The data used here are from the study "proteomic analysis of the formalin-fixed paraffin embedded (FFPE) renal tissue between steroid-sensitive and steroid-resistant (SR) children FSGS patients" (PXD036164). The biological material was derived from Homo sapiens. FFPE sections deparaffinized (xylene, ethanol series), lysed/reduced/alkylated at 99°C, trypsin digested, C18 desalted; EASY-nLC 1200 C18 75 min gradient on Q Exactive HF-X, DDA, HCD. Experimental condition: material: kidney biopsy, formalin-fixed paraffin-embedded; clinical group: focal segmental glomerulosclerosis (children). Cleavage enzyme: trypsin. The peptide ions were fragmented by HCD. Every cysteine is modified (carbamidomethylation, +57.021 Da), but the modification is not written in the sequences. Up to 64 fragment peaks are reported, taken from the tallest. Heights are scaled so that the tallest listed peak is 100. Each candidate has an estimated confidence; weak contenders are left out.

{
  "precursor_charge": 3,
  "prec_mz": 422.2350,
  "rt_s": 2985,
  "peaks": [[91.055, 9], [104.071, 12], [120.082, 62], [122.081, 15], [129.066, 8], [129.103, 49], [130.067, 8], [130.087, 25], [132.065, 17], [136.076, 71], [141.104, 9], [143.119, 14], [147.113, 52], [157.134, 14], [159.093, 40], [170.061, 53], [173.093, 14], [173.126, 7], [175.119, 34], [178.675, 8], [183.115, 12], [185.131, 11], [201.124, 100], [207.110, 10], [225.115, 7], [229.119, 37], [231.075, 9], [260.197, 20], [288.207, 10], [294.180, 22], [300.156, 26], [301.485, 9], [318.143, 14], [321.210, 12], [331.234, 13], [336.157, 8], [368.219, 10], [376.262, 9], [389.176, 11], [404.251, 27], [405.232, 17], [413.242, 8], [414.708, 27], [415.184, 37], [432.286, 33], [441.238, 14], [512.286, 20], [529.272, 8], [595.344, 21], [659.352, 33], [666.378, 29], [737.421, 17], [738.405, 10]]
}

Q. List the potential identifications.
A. DLADLAAYTALK
Est. probability: 99%

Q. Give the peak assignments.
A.
* 129.103 = y1-H2O
* 130.087 = y1-NH3
* 136.076 = imm. Y
* 147.113 = y1
* 157.134 = int(LA-CO)
* 173.093 = int(TA)
* 185.131 = int(LA)
* 201.124 = a2
* 229.119 = b2
* 260.197 = y2
* 300.156 = b3
* 318.143 = int(AYT-H2O)
* 331.234 = y3
* 336.157 = int(AYT)
* 413.242 = int(LADL)
* 415.184 = b4
* 432.286 = y4
* 595.344 = y5
* 666.378 = y6
* 737.421 = y7